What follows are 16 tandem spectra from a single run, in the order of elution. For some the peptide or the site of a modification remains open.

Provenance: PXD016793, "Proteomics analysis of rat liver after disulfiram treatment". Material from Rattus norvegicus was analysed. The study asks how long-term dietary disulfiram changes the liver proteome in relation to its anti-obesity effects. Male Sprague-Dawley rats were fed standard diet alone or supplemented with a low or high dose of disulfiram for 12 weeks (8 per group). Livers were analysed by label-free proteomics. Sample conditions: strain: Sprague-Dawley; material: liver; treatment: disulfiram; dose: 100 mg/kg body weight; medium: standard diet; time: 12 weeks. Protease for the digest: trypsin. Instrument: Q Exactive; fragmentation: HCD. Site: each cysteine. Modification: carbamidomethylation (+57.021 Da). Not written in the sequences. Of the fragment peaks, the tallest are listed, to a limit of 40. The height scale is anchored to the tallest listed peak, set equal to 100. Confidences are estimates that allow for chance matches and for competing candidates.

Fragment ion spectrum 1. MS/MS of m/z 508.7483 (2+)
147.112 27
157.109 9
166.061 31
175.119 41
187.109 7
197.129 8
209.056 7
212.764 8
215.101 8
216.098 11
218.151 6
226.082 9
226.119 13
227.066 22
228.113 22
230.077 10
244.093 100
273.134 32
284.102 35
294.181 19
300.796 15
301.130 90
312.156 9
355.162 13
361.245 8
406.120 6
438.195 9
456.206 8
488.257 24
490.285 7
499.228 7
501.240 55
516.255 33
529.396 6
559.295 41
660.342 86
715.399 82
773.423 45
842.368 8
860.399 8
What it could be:
  RPFDPNDR, likely
Marked peaks: 175.119: y1+ | 501.240: y4+ | 516.255: b4+ | 157.109: y1-H2O+ | 499.228: b4-NH3+

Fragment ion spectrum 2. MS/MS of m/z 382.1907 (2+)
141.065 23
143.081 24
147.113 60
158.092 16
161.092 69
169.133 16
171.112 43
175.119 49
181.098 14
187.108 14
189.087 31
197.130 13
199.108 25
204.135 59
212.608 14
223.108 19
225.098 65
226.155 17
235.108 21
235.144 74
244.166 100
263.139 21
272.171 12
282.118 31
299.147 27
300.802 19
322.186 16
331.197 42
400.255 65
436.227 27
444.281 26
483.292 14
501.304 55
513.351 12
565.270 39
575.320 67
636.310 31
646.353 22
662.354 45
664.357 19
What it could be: unknown

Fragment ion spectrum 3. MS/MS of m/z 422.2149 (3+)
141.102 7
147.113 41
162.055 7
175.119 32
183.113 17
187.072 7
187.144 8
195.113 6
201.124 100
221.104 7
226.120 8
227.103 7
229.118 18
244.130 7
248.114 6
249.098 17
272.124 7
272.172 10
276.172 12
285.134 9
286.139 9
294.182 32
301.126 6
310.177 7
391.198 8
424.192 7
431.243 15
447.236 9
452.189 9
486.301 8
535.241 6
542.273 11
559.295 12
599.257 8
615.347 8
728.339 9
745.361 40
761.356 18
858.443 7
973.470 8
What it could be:
  DVEINGVFM[Oxidation]PK, possible
Marked peaks: 147.113: y1+ | 391.198: y3+

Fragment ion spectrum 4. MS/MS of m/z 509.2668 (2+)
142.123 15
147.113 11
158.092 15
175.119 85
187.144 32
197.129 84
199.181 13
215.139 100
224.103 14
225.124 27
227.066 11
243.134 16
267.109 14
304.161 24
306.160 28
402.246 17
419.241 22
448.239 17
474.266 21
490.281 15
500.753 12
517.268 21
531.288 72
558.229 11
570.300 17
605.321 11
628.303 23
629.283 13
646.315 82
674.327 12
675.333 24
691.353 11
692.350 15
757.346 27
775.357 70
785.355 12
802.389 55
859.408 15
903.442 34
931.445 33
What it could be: unassigned

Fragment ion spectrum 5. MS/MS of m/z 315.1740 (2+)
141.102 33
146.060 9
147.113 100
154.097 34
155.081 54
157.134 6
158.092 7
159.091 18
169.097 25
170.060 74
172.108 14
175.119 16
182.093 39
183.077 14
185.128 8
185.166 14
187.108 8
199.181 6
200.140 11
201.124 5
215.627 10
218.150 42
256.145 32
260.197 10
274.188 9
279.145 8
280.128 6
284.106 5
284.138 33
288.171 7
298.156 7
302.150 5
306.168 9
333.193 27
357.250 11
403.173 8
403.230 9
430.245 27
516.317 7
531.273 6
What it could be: no peptide assigned

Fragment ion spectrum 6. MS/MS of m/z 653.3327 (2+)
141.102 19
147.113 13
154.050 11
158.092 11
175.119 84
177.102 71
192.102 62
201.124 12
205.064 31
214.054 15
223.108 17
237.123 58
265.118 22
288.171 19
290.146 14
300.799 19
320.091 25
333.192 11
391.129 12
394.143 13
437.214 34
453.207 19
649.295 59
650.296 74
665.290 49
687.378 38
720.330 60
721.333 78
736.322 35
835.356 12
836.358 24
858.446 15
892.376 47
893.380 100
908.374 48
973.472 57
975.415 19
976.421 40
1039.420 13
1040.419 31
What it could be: unknown
Part of the spectrum fits: YTM[Oxidation]GDAPDFDR, charge 2, m/z 652.27; its peaks: 175.119: y1+ | 265.118: b2+ | 290.146: y2+ | 437.214: y3+ | 649.295: y5+ | 720.330: y6+ | 835.356: y7+ | 892.376: y8+ | 1039.420: y9+

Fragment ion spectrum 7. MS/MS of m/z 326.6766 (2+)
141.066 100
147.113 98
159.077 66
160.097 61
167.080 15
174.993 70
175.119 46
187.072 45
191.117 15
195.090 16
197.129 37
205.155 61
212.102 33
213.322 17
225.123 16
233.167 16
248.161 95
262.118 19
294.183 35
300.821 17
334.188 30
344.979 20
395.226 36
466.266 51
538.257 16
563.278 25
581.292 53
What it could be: none found

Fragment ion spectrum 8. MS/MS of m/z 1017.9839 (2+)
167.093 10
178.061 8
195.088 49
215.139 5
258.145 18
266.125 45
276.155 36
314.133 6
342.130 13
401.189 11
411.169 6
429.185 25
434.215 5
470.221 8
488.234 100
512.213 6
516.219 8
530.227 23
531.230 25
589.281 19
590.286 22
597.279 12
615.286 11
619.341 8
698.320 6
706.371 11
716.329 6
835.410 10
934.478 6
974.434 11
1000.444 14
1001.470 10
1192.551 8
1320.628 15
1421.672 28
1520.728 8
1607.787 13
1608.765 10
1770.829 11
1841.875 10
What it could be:
  VKEQETQEEERLMEEK, likely
Marked peaks: 276.155: y2+ | 934.478: y7+ | 1192.551: y9+ | 1320.628: y10+ | 1421.672: y11+ | 258.145: y2-H2O+ | 597.279: b5-NH3+

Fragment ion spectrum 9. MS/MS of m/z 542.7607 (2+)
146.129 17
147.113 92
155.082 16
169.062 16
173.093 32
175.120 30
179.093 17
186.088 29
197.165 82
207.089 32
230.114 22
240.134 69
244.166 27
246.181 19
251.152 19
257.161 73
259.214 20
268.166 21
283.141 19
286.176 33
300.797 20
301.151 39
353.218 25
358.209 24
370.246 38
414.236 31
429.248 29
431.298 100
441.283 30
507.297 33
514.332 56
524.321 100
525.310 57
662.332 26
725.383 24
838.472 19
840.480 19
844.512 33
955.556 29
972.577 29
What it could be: unidentified

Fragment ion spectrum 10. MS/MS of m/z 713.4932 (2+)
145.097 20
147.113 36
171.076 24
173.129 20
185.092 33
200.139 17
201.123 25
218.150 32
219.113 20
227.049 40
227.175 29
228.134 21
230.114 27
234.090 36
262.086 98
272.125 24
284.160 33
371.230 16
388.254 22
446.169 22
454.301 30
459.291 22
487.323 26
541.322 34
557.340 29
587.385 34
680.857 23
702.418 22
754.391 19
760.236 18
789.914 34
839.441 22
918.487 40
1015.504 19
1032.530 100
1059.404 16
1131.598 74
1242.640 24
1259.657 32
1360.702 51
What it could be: unidentified

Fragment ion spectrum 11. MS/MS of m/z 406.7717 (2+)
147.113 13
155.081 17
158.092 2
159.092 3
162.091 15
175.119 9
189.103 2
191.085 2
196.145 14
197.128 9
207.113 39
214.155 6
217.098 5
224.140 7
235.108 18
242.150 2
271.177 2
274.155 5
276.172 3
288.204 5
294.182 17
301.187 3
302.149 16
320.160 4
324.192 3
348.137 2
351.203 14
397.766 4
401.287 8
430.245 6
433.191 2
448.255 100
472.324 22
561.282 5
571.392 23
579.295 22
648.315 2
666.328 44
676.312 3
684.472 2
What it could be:
  QLVALLR, probable
Modifications: none
Marked peaks: 175.119: y1+ | 288.204: y2+ | 401.287: y3+ | 472.324: y4+ | 571.392: y5+ | 684.472: y6+ | 242.150: b2+ | 158.092: y1-NH3+ | 271.177: y2-NH3+ | 224.140: b2-H2O+ | 324.192: b3-NH3+ | 214.155: a2+ | 397.766: p-H2O++
Likely also present: FSMPGFK, charge 2, m/z 407.20; its peaks: 147.113: y1+ | 235.108: b2+ | 294.182: y2+ | 351.203: y3+ | 448.255: y4+ | 579.295: y5+ | 666.328: y6+

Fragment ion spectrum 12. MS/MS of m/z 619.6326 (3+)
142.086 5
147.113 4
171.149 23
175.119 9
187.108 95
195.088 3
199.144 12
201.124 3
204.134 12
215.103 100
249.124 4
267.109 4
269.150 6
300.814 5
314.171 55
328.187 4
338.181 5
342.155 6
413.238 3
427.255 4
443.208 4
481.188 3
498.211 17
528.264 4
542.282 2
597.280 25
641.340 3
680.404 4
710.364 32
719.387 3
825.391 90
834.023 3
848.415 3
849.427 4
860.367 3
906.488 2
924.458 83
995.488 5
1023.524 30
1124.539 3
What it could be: unassigned
Part of the spectrum fits: DVVVDLVCYR, charge 2, m/z 619.32; its peaks: 175.119: y1+ | 215.103: b2+ | 314.171: b3+ | 338.181: y2+ | 413.238: b4+ | 498.211: y3+ | 528.264: b5+ | 597.280: y4+ | 710.364: y5+ | 825.391: y6+ | 924.458: y7+ | 1023.524: y8+

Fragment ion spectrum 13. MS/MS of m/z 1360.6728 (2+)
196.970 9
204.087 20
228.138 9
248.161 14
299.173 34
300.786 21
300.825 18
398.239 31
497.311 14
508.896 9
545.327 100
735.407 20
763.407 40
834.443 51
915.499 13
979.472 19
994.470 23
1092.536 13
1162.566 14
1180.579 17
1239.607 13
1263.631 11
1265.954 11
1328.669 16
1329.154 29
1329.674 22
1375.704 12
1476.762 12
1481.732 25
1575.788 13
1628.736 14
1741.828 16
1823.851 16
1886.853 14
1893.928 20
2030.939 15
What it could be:
  GLQVVEHACSVTSLM[Oxidation]LGETM[Oxidation]PSITK, probable
Modifications: oxidation on M15 and oxidation on M20
Marked peaks: 248.161: y2+ | 545.327: y5+ | 979.472: y9+ | 1239.607: y11+ | 299.173: b3+ | 398.239: b4+ | 497.311: b5+ | 763.407: b7+ | 834.443: b8+ | 994.470: b9+ | 1180.579: b11+ | 1481.732: b14+ | 1741.828: b16+ | 1375.704: y13-CH4SO+ | 1476.762: y14-CH4SO+ | 1893.928: y18-CH4SO+ | 1162.566: b11-H2O+ | 1263.631: b12-H2O+ | 735.407: a7+ | 1328.669: p-CH4SO++

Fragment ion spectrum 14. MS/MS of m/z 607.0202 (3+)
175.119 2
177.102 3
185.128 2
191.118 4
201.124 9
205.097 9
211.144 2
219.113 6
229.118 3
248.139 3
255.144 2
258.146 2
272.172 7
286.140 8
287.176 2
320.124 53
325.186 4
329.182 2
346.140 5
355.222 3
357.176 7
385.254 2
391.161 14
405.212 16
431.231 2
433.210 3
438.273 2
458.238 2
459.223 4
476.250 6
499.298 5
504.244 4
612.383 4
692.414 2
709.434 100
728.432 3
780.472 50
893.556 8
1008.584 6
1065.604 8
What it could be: no reliable match

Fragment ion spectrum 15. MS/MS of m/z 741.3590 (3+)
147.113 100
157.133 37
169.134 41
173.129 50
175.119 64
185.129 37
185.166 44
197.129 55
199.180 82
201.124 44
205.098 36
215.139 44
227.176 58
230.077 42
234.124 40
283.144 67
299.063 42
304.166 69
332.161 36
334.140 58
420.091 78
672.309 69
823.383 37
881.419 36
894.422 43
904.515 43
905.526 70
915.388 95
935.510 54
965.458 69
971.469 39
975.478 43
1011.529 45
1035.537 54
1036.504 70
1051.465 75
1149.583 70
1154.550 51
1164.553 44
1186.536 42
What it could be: no confident match

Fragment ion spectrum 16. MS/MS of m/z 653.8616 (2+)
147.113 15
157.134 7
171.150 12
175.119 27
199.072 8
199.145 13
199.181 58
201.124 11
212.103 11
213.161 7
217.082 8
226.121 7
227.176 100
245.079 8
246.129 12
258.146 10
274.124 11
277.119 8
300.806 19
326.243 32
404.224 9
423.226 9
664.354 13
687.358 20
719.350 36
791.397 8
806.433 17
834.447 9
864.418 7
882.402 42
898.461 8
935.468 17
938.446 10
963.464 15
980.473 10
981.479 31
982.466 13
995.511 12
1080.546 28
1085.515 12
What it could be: not identified